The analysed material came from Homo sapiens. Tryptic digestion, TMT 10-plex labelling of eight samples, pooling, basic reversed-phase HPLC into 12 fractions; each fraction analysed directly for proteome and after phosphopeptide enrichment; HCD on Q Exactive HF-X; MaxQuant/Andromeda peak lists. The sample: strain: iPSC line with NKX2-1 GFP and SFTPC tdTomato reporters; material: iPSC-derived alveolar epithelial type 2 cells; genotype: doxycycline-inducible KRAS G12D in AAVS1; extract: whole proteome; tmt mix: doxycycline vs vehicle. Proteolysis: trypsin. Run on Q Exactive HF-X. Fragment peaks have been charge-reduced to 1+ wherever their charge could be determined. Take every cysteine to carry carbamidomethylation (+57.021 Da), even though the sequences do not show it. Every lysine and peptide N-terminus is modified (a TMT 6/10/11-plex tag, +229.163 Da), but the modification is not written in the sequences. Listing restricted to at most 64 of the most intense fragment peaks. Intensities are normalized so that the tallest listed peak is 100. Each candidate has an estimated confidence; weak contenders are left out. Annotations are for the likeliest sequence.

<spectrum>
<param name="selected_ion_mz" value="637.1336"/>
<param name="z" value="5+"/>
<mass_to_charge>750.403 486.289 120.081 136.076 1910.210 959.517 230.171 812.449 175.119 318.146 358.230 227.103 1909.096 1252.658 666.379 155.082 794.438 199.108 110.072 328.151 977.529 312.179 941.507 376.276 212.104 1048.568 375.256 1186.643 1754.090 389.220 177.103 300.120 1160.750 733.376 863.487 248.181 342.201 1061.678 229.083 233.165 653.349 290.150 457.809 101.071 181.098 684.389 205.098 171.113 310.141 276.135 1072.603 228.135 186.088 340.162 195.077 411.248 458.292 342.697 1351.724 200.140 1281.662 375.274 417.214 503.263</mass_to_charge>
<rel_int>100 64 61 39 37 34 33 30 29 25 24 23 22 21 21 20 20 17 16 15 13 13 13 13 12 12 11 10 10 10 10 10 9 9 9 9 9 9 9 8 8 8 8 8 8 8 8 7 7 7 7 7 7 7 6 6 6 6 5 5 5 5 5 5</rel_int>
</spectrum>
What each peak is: 750.403 = y6+ | 486.289 = b2+ | 120.081 = imm(F) | 136.076 = imm(Y) | 959.517 = b6+ | 230.171 = tag ion | 812.449 = b5+ | 175.119 = y1+ | 318.146 = int. PGY | 358.230 = b1+ | 227.103 = int. PE | 1252.658 = y11+ | 666.379 = b4-H2O+ | 155.082 = int. PG | 794.438 = b5-H2O+ | 199.108 = int. PT | 110.072 = imm(H) | 328.151 = int. PET | 977.529 = y8+ | 312.179 = y2+ | 941.507 = b6-H2O+ | 212.104 = int. NP | 1048.568 = y9+ | 1186.643 = b8+ | 389.220 = int. QFI | 177.103 = int. GF-CO | 733.376 = y6-NH3+ | 863.487 = y7+ | 653.349 = y5+ | 101.071 = imm(Q) | 181.098 = int. PT-H2O | 684.389 = b4+ | 205.098 = int. GF | 171.113 = int. PT-CO | 310.141 = int. PET-H2O | 276.135 = int. QF | 1072.603 = b7+ | 228.135 = int. IN | 186.088 = int. AN | 340.162 = int. PNQ | 411.248 = y3+ | 458.292 = a2+ | 1351.724 = y12+ | 200.140 = int. IN-CO | 417.214 = int. PGYV | 503.263 = int. QFIN
Hits:
  QQPTQFINPETPGYVGFANLPNQVHR (confidence 99%)
Formula: C141[13C]4H218N39[15N]O41; Mass error: +0.3 ppm; From protein: Septin-2 (SEPTIN2, Q15019); Measured neutral mass: 3180.632 Da